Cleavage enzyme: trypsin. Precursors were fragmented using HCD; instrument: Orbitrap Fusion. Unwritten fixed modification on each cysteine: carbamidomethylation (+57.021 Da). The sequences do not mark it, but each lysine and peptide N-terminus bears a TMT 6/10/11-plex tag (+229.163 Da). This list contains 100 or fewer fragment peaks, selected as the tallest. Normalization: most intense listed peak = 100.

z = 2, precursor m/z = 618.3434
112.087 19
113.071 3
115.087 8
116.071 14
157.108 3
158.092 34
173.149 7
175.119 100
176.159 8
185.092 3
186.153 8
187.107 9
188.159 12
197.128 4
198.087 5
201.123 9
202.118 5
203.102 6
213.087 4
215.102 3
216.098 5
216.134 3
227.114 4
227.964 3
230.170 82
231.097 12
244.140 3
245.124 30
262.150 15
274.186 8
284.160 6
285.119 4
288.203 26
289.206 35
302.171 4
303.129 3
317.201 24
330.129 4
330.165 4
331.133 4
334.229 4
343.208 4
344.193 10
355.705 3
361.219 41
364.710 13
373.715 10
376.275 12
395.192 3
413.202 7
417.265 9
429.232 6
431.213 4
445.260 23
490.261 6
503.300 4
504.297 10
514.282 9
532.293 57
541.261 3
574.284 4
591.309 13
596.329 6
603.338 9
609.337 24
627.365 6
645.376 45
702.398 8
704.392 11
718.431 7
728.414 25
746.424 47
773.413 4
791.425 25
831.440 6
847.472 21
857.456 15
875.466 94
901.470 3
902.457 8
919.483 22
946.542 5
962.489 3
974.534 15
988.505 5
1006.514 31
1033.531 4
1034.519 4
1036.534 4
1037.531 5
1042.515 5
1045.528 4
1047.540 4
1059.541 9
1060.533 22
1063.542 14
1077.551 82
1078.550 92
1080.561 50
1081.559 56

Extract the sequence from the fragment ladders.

The precursor ion at m/z 618.3434 carries charge 2+, so its neutral mass is 1234.672 Da.

y series, read from the C-terminus, beginning at water plus a proton (19.018):
y1 175.119: +156.101 = R
y2 262.150: +87.031 = S
y3 361.219: +99.069 = V
y4 490.261: +129.042 = E
y5 591.309: +101.048 = T
y6 704.392: +113.083 = L/I
y7 791.425: +87.033 = S
y8 919.483: +128.058 = Q
Beyond the last y ion, up to the whole peptide (MH+): 316.20 = S with the terminal +229.16

b series, N-terminal end first, starting from the mass of a proton (1.007):
b1 317.201: +316.194 = S with the terminal +229.16
b2 445.260: +128.059 = Q
b3 532.293: +87.033 = S
b4 645.376: +113.083 = L/I
b5 746.424: +101.048 = T
b6 875.466: +129.042 = E
b7 974.534: +99.068 = V
Interval from the last b ion to the full peptide (MH+ less H2O): 243.13 = a gap, perhaps R + S

Peptide: SQSLTEVSR | calculated mass: 1234.672 Da. These steps cannot tell L from I.

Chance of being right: 99%
Marked peaks: 175.119 = y1 +R; 262.150 = y2 +S; 361.219 = y3 +V; 490.261 = y4 +E; 591.309 = y5 +T; 704.392 = y6 +L; 791.425 = y7 +S; 919.483 = y8 +Q; 317.201 = b1 +S; 445.260 = b2 +Q; 532.293 = b3 +S; 645.376 = b4 +L; 746.424 = b5 +T; 875.466 = b6 +E; 974.534 = b7 +V; 157.108 = y1-H2O; 158.092 = y1-NH3; 244.140 = y2-H2O; 245.124 = y2-NH3; 343.208 = y3-H2O; 344.193 = y3-NH3; 574.284 = y5-NH3; 773.413 = y7-H2O; 901.470 = y8-H2O; 902.457 = y8-NH3; 514.282 = b3-H2O; 627.365 = b4-H2O; 728.414 = b5-H2O; 857.456 = b6-H2O; 289.206 = a1; 417.265 = a2; 504.297 = a3; 718.431 = a5; 847.472 = a6; 946.542 = a7; 609.337 = p-H2O 2+; 187.107 = int. VS; 198.087 = int. QS-H2O; 201.123 = int. SL; 203.102 = int. TE-CO; 213.087 = int. TE-H2O; 216.098 = int. QS; 231.097 = int. TE; 284.160 = int. SLT-H2O; 302.171 = int. SLT; 330.165 = int. TEV; 431.213 = int. SLTE; 112.087 = immonium R-NH3; 230.170 = tag ion